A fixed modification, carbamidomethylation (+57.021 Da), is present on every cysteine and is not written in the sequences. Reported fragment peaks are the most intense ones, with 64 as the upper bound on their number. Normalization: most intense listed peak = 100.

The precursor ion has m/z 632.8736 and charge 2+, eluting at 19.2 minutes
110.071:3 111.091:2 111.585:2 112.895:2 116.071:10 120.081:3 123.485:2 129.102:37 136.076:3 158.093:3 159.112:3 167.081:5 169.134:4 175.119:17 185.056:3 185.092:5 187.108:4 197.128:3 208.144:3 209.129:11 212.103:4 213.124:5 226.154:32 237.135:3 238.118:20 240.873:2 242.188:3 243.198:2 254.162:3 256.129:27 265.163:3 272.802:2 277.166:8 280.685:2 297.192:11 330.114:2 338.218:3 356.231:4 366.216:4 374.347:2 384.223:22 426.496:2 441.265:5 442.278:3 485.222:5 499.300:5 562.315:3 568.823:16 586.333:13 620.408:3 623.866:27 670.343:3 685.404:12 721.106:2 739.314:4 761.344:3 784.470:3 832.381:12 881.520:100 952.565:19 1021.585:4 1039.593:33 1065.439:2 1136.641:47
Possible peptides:
1. KPSAPVVSGPAVR (prob. 0.99)
Modified residues: none | Elemental formula: C56H97N17O16 | Calculated mass: 1263.7299 Da | Precursor error: +2.2 ppm | Bond coverage: 10 of 12 | Order not shown by the fragments: P10-V12
Ions assigned:
158.093 → y_1-NH3
159.112 → int VS-CO
167.081 → int PS-H2O
169.134 → int PV-CO
175.119 → y_1
185.092 → int PS
187.108 → int VS
197.128 → int PV
208.144 → b_2-H2O
209.129 → b_2-NH3
226.154 → b_2
238.118 → int PSA-H2O
256.129 → int PSA
356.231 → a_4
366.216 → b_4-H2O
384.223 → b_4
441.265 → y_9++
442.278 → y_4
499.300 → y_5
568.823 → y_12++
586.333 → y_6
623.866 → precursor-H2O++
685.404 → y_7
784.470 → y_8
881.520 → y_9
952.565 → y_10
1021.585 → y_11-H2O
1039.593 → y_11
1136.641 → y_12

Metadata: The specimen is from Homo sapiens. Fragment ions were generated by HCD.